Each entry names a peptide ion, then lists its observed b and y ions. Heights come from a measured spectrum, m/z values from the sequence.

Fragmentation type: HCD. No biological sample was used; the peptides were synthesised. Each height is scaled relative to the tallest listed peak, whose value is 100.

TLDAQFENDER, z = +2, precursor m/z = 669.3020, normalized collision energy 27
• 175.12 : 8 = y1
• 215.14 : 58 = b2
• 304.16 : 27 = y2
• 330.17 : 55 = b3
• 401.20 : 16 = b4
• 419.19 : 5 = y3
• 469.20 : 5 = y7^2
• 504.72 : 2 = y8^2
• 529.26 : 9 = b5
• 533.23 : 20 = y4
• 562.24 : 3 = y9^2
• 618.78 : 4 = y10^2
• 662.27 : 38 = y5
• 676.33 : 4 = b6
• 809.34 : 88 = y6
• 937.40 : 39 = y7
• 1008.44 : 36 = y8
• 1123.47 : 100 = y9

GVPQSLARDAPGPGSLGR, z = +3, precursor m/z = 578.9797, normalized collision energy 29
• 157.10 : 5 = b2
• 293.67 : 8 = y6^2
• 370.71 : 16 = y8^2
• 541.79 : 3 = y11^2
• 577.31 : 11 = y12^2
• 586.33 : 8 = y6
• 633.85 : 11 = y13^2
• 643.35 : 8 = y7
• 677.37 : 100 = y14^2
• 740.40 : 13 = y8
• 741.39 : 39 = y15^2
• 789.92 : 82 = y16^2
• 811.44 : 5 = y9
• 995.53 : 5 = b10

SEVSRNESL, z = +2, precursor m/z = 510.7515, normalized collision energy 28
• 132.10 : 17 = y1
• 217.08 : 100 = b2
• 219.13 : 24 = y2
• 316.15 : 10 = b3
• 337.17 : 3 = b6^2
• 401.69 : 7 = b7^2
• 402.71 : 11 = y7^2
• 445.20 : 6 = b8^2
• 559.28 : 4 = b5
• 618.32 : 7 = y5
• 673.33 : 15 = b6
• 705.35 : 69 = y6
• 802.37 : 28 = b7
• 804.42 : 96 = y7
• 889.40 : 18 = b8
• 933.46 : 2 = y8

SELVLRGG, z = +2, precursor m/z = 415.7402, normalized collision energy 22
• 133.06 : 2 = y2
• 217.08 : 70 = b2
• 289.16 : 6 = y3
• 307.70 : 11 = y6^2
• 330.17 : 26 = b3
• 349.71 : 2 = b6^2
• 402.25 : 41 = y4
• 429.23 : 6 = b4
• 501.31 : 52 = y5
• 614.40 : 100 = y6
• 698.42 : 2 = b6
• 743.44 : 2 = y7

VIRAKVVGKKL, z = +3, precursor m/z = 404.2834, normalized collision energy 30
• 132.10 : 19 = y1
• 213.16 : 12 = b2
• 260.20 : 49 = y2
• 272.69 : 23 = y5^2
• 284.70 : 11 = b5^2
• 322.23 : 11 = y6^2
• 334.23 : 70 = b6^2
• 369.26 : 11 = b3
• 383.77 : 20 = b7^2
• 445.31 : 59 = y4
• 476.33 : 46 = b9^2
• 499.85 : 29 = y9^2
• 540.37 : 17 = b10^2
• 544.38 : 59 = y5
• 556.39 : 30 = y10^2
• 568.39 : 100 = b5
• 643.45 : 12 = y6
• 667.46 : 34 = b6
• 766.53 : 14 = b7

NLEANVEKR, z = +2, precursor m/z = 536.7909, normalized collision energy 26
• 175.12 : 7 = y1
• 228.13 : 46 = b2
• 303.21 : 21 = y2
• 357.18 : 21 = b3
• 358.71 : 3 = y6^2
• 423.23 : 27 = y7^2
• 428.21 : 7 = b4
• 432.26 : 8 = y3
• 479.77 : 23 = y8^2
• 531.32 : 8 = y4
• 542.26 : 3 = b5
• 641.33 : 4 = b6
• 645.37 : 22 = y5
• 716.40 : 61 = y6
• 770.37 : 5 = b7
• 845.45 : 100 = y7
• 958.53 : 2 = y8

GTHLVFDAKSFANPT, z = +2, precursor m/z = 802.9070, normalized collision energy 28
• 120.07 : 1 = y1
• 159.08 : 1 = b2
• 217.12 : 100 = y2
• 296.14 : 53 = b3
• 331.16 : 13 = y3
• 409.22 : 55 = b4
• 508.29 : 42 = b5
• 549.27 : 3 = y5
• 602.31 : 3 = b11^2
• 636.30 : 2 = y6
• 637.83 : 9 = b12^2
• 655.36 : 12 = b6
• 694.85 : 11 = b13^2
• 723.87 : 12 = y13^2
• 743.38 : 7 = b14^2
• 764.39 : 5 = y7
• 770.38 : 11 = b7
• 774.40 : 1 = y14^2
• 835.43 : 9 = y8
• 841.42 : 12 = b8
• 950.46 : 8 = y9
• 969.52 : 6 = b9
• 1056.55 : 3 = b10
• 1097.53 : 29 = y10
• 1196.59 : 22 = y11
• 1203.62 : 4 = b11
• 1274.65 : 11 = b12
• 1309.68 : 11 = y12
• 1388.70 : 24 = b13

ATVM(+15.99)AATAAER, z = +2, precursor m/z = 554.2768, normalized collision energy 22
• 173.09 : 9 = b2
• 175.12 : 4 = y1
• 272.16 : 6 = b3
• 304.16 : 5 = y2
• 375.20 : 11 = y3
• 418.70 : 26 = y8^2
• 419.20 : 26 = b4
• 446.24 : 13 = y4
• 468.23 : 100 = y9^2
• 490.23 : 14 = b5
• 518.76 : 13 = y10^2
• 547.28 : 32 = y5
• 561.27 : 10 = b6
• 618.32 : 35 = y6
• 662.32 : 4 = b7
• 689.36 : 41 = y7
• 733.35 : 2 = b8
• 804.39 : 1 = b9
• 836.39 : 36 = y8
• 935.46 : 7 = y9

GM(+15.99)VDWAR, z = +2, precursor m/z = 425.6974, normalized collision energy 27
• 175.12 : 10 = y1
• 205.06 : 39 = b2
• 246.16 : 7 = y2
• 304.13 : 4 = b3
• 397.19 : 4 = y6^2
• 432.24 : 37 = y3
• 547.26 : 53 = y4
• 646.33 : 100 = y5

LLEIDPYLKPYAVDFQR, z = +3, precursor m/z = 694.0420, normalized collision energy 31
• 175.12 : 3 = y1
• 227.18 : 41 = b2
• 356.22 : 20 = b3
• 450.25 : 16 = y3
• 469.30 : 2 = b4
• 498.25 : 4 = y8^2
• 562.30 : 8 = y9^2
• 565.27 : 6 = y4
• 584.33 : 2 = b5
• 618.84 : 2 = y10^2
• 664.34 : 5 = y5
• 700.37 : 2 = y11^2
• 735.38 : 7 = y6
• 748.90 : 69 = y12^2
• 806.41 : 14 = y13^2
• 844.45 : 2 = b7
• 862.95 : 12 = y14^2
• 898.44 : 6 = y7
• 927.48 : 37 = y15^2
• 984.02 : 9 = y16^2
• 995.49 : 100 = y8
• 1123.59 : 19 = y9
• 1236.67 : 6 = y10
• 1399.74 : 2 = y11
• 1496.79 : 2 = y12

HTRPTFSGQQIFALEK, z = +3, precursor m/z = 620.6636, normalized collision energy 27
• 147.11 : 43 = y1
• 239.11 : 12 = b2
• 276.16 : 28 = y2
• 370.70 : 15 = b6^2
• 389.24 : 13 = y3
• 414.21 : 15 = b7^2
• 442.72 : 12 = b8^2
• 460.28 : 26 = y4
• 506.75 : 50 = b9^2
• 570.78 : 100 = b10^2
• 607.34 : 56 = y5
• 627.32 : 62 = b11^2
• 700.86 : 49 = b12^2
• 720.43 : 38 = y6
• 736.38 : 97 = b13^2
• 792.92 : 25 = b14^2
• 811.44 : 12 = y14^2
• 827.42 : 12 = b7
• 848.49 : 28 = y7
• 857.44 : 13 = b15^2
• 861.96 : 75 = y15^2
• 884.44 : 9 = b8
• 1140.55 : 10 = b10

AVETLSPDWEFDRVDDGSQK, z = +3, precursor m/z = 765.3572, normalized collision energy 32
• 147.11 : 13 = y1
• 171.11 : 64 = b2
• 275.17 : 5 = y2
• 300.16 : 15 = b3
• 362.20 : 4 = y3
• 401.20 : 18 = b4
• 419.22 : 37 = y4
• 452.73 : 1 = y8^2
• 514.29 : 3 = b5
• 534.25 : 23 = y5
• 583.78 : 3 = y10^2
• 601.32 : 2 = b6
• 648.30 : 4 = y11^2
• 649.28 : 7 = y6
• 741.34 : 38 = y12^2
• 748.35 : 8 = y7
• 798.85 : 11 = y13^2
• 847.38 : 100 = y14^2
• 890.89 : 91 = y15^2
• 904.45 : 12 = y8
• 938.42 : 4 = b16^2
• 947.43 : 27 = y16^2
• 997.96 : 27 = y17^2
• 999.48 : 5 = b9
• 1019.48 : 3 = y9
• 1062.48 : 31 = y18^2
• 1166.54 : 11 = y10
• 1295.59 : 7 = y11
• 1481.67 : 6 = y12
• 1596.69 : 2 = y13
• 1693.75 : 7 = y14
• 1780.78 : 2 = y15

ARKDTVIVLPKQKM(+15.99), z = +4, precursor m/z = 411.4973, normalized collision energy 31
• 166.05 : 21 = y1
• 228.15 : 6 = b2
• 236.14 : 32 = b4^2
• 275.65 : 2 = y4^2
• 286.66 : 15 = b5^2
• 294.15 : 18 = y2
• 324.18 : 77 = y5^2
• 324.87 : 2 = y8^3
• 336.20 : 22 = b6^2
• 356.24 : 15 = b3
• 380.72 : 35 = y6^2
• 391.57 : 1 = y10^3
• 392.74 : 41 = b7^2
• 422.21 : 20 = y3
• 430.26 : 24 = y7^2
• 442.27 : 32 = b8^2
• 471.27 : 31 = b4
• 486.80 : 31 = y8^2
• 498.81 : 5 = b9^2
• 536.33 : 5 = y9^2
• 550.30 : 21 = y4
• 572.32 : 21 = b5
• 586.86 : 2 = y10^2
• 647.35 : 100 = y5
• 671.38 : 21 = b6
• 739.46 : 2 = b13^2
• 760.44 : 22 = y6
• 784.47 : 15 = b7
• 859.51 : 8 = y7
• 883.54 : 10 = b8
• 972.59 : 2 = y8
• 996.62 : 4 = b9

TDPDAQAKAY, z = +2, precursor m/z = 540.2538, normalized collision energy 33
• 182.08 : 18 = y1
• 217.08 : 26 = b2
• 253.12 : 13 = y2
• 381.21 : 10 = y3
• 432.22 : 100 = y8^2
• 452.25 : 13 = y4
• 580.31 : 5 = y5
• 651.35 : 19 = y6
• 766.37 : 17 = y7
• 863.43 : 31 = y8
• 898.43 : 2 = b9